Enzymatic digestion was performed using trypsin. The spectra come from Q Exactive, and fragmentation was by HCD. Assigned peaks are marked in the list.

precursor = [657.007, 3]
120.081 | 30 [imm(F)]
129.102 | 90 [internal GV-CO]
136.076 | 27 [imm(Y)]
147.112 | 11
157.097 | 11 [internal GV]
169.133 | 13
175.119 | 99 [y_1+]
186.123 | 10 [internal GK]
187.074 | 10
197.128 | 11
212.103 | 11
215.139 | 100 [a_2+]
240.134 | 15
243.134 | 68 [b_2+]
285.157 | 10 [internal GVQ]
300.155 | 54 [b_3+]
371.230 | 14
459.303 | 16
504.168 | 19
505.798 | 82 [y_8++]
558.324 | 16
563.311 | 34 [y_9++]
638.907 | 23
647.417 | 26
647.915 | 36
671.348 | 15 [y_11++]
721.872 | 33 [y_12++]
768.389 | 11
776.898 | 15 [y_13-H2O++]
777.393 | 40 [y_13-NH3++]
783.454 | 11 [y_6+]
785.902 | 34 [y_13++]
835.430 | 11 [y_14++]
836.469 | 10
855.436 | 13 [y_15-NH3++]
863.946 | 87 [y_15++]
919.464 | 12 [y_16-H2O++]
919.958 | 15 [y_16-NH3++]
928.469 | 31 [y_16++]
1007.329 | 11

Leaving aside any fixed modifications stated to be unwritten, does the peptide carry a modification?
None to report.

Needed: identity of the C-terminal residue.
R (arginine).

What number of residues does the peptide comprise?
Peptide length = 17 residues.

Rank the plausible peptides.
* IEGVQTTDDARFYLGKR: 0.99

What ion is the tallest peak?
The peak at m/z 215.139 belongs to a_2+, i.e. the first 2 residues (IE), charge 1+, minus CO.

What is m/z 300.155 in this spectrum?
For m/z 300.155, the assignment is b_3+: the first 3 residues (IEG), charge 1+.

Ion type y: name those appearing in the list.
y1, y6, y8, y9, y11, y12, y13, y14, y15 and y16.